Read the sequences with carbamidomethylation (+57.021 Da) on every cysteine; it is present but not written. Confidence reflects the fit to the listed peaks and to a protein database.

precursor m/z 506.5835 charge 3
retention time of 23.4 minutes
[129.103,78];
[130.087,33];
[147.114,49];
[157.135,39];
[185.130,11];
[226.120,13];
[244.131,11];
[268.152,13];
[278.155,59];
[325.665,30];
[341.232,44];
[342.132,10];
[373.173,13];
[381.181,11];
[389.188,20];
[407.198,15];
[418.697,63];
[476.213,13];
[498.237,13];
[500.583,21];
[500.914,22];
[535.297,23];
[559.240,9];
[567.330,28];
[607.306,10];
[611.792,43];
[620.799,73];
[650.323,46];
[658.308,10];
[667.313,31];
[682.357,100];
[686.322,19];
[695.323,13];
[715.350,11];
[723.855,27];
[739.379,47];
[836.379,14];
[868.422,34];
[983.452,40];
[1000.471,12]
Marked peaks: 147.114 is y1 +K, 278.155 is y2 +M, 407.198 is y3 +E, 535.297 is y4 +K, 268.152 is y4++, 650.323 is y5 +D, 325.665 is y5++, 418.697 is y7++ +GE, 476.213 is y8++ +D, 667.313 is y11++ +RPE, 723.855 is y12++ +L, 185.130 is b2 +AL, 341.232 is b3 +R, 567.330 is b5 +PE, 682.357 is b6 +D, 739.379 is b7 +G, 868.422 is b8 +E, 983.452 is b9 +D, 620.799 is b11++ +KE, 686.322 is b12++ +M, 129.103 is y1-H2O, 130.087 is y1-NH3, 389.188 is y3-H2O, 381.181 is y6-H2O++, 658.308 is y11-H2O++, 611.792 is b11-H2O++, 157.135 is a2, 500.583 is prec-H2O+++, 500.914 is prec-NH3+++, 244.131 is int(DK), 342.132 is int(PED), 373.173 is int(EDK), 498.237 is int(RPED)
Candidate: ALRPEDGEDKEMK - very high
Formula: C62H104N18O24S
Monoisotopic mass: 1516.7192 Da
Mass error: +6.3 ppm
Explained intensity: 93%
Protein: Mitotic interactor and substrate of PLK1 (MISP, Q8IVT2)
Precursor neutral mass: 1516.729 Da
Stretches of unproven order: P4-E5

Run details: The sample analysed here came from Homo sapiens. Fragmentation = HCD.